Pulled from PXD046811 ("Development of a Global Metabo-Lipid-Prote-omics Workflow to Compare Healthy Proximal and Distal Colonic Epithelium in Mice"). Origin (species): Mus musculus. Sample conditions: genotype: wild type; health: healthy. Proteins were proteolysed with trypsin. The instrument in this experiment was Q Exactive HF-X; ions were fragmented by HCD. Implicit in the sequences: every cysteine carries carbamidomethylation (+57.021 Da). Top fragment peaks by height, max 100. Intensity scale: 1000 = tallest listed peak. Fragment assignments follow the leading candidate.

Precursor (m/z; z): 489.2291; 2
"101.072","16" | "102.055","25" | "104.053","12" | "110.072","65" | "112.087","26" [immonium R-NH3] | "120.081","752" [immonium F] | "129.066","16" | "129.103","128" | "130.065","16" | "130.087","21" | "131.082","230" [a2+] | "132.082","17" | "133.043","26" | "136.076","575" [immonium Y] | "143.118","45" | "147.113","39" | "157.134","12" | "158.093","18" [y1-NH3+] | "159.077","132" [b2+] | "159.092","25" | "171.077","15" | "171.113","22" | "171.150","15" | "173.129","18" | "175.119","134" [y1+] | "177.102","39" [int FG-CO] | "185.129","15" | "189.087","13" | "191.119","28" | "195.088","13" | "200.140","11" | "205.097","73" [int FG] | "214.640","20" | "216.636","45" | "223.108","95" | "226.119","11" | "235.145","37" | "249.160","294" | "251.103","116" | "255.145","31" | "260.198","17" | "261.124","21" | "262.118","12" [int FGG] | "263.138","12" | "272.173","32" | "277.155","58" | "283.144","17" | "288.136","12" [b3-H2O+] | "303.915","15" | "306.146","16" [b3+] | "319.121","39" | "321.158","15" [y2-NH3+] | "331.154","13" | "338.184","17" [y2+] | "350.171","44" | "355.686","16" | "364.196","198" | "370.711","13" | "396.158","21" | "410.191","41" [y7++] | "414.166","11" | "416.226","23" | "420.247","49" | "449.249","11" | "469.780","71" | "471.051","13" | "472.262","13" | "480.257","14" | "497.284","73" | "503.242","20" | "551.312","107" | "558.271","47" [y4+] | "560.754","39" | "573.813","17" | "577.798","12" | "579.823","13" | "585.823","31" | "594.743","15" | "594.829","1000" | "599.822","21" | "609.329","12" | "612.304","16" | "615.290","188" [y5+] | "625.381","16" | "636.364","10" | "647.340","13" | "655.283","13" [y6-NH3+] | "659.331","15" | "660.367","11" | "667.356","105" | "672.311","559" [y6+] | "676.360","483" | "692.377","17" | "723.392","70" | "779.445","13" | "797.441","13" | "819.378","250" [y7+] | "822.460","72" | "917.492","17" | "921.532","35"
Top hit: SAFGGGYYR
Match confidence: near certain
Modified residues: none
Molecular formula: C45H60N12O13
Share of listed intensity explained: 43%
Cleavages seen: 6 of 8
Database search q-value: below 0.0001
Precursor neutral mass: 976.444 Da